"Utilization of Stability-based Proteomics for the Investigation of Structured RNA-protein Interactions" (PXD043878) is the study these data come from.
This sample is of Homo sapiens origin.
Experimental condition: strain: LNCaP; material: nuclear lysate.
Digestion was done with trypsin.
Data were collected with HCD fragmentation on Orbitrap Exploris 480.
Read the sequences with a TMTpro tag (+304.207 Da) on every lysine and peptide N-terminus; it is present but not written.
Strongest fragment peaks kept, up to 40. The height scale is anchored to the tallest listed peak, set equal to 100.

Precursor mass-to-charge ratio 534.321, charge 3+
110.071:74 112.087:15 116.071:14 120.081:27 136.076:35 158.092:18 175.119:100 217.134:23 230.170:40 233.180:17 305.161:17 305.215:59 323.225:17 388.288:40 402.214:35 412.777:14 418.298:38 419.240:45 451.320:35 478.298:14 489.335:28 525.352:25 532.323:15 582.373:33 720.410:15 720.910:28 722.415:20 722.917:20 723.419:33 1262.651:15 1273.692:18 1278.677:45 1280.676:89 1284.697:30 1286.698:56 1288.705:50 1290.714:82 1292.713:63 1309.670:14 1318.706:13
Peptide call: SKMNIPFR
Confidence in the match: secure, 99%
Mods: only the fixed ones | Elemental formula: C60[13C]14H123N15[15N]4O17S | Calculated monoisotopic mass: 1599.9416 Da | Bond coverage: 5 of 7 | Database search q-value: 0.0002 | Source protein: Phosphoserine aminotransferase (PSAT1, Q9Y617) | Position in protein: 299-306 | Stretches of unproven order: S1-K2, P6-F7
Interpreted peaks: R-17 immonium (112.087) | F immonium (120.081) | y1-17 (158.092) | y1 (175.119) | y2-17 (305.161) | whole tag (305.215) | y3-17 (402.214) | b2^2 (412.777) | y3 (419.240) | b3^2 (478.298) | y4 (532.323)